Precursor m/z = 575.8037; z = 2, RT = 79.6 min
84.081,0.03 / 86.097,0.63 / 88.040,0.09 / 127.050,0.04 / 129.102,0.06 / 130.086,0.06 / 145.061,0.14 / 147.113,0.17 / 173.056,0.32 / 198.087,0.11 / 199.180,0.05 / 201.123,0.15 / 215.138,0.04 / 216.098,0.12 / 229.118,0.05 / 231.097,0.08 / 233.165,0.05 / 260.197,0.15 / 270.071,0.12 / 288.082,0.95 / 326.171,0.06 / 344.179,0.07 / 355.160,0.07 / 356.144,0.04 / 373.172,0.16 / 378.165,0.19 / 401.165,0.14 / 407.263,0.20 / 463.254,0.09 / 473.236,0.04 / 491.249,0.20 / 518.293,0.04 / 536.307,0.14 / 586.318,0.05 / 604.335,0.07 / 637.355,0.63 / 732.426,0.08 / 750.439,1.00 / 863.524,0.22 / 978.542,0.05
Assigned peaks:
147.113,y1
260.197,y2
407.263,y3
536.307,y4
637.355,y5
750.439,y6
863.524,y7
978.542,y8
518.293,y9(2+)
173.056,b2
288.082,b3
401.165,b4
129.102,y1-H2O
130.086,y1-NH3
732.426,y6-H2O
270.071,b3-H2O
88.040,a1
145.061,a2
373.172,a4
201.123,int(DI-CO)
215.138,int(LT)
229.118,int(DI)
231.097,int(TE)
326.171,int(LTE-H2O)
344.179,int(LTE)
378.165,int(TEF)
491.249,int(LTEF)
84.081,imm(K-NH3)
86.097,imm(L/I)
Best hit: DGDILTEFIK (confidence 0.99)
Chemical formula: C52H83N11O18; Monoisotopic mass: 1149.5918 Da; Explained intensity: 89%; Source protein: RRB1 protein (SMACR_05324, A0A8S8ZY09); Residues: 187-196; Taxon: Sordaria macrospora; Measured neutral mass: 1149.593 Da; Order taken from the database: none

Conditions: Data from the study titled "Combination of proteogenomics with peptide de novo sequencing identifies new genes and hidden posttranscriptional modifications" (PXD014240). The sample was prepared from Sordaria macrospora. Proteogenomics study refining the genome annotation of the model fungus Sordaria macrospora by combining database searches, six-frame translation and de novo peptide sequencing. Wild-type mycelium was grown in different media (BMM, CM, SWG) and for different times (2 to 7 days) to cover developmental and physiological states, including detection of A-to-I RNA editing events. Recorded for this sample: strain: R19027 (wild type); genotype: wild type; genome: PRJNA391581; material: mycelium; time: 7 days; medium: BMM liquid medium; method: trypsin digestion, pH 8. The digestion used trypsin.